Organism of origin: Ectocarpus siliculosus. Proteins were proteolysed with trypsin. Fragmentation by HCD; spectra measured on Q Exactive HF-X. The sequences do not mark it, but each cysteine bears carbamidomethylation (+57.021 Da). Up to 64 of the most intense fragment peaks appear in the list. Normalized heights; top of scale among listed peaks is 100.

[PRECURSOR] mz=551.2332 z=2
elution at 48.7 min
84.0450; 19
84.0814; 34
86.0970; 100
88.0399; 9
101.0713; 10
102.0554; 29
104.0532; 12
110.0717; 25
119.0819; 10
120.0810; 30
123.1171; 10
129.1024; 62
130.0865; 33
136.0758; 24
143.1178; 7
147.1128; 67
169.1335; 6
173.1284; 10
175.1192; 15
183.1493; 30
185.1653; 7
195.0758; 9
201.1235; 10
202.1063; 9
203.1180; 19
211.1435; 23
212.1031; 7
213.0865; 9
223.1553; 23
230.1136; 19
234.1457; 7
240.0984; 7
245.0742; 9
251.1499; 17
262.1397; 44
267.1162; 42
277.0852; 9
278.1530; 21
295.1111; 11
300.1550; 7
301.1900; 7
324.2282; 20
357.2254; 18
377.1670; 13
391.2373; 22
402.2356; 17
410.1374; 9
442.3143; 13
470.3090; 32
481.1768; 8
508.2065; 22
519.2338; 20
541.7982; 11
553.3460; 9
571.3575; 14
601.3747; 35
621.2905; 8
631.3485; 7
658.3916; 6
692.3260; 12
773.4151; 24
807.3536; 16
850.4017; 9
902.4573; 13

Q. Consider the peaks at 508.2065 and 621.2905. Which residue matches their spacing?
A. Observed 113.0840, residue mass 113.0841, matched to leucine or isoleucine (L/I).

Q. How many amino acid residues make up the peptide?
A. Its length is 9 residues.

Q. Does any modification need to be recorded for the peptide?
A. Yes. To be listed: oxidation on M1.

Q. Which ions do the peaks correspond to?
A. 147.11 -> y1; 262.14 -> y2; 377.17 -> y3; 508.21 -> y4; 621.29 -> y5; 692.33 -> y6; 807.35 -> y7; 295.11 -> b2; 410.14 -> b3; 481.18 -> b4; 129.10 -> y1-H2O; 130.09 -> y1-NH3; 267.12 -> a2; 519.23 -> parent-CH4SO²⁺; 300.16 -> DAI internal; 84.08 -> Imm-K-NH3; 86.10 -> Imm-L/I; 88.04 -> Imm-D; 104.05 -> Imm-M; 120.08 -> Imm-F

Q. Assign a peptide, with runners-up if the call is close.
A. M[Oxidation]FDAIMDDK (0.99)
Probable second peptide in the scan: RVTITSDEM[Oxidation]PILMK/3 at m/z 550.63, with 278.15 -> y2; 357.23 -> b3; 391.24 -> y3; 470.31 -> b4; 571.36 -> b5; 601.37 -> y5; 658.39 -> b6; 773.42 -> b7; 902.46 -> b8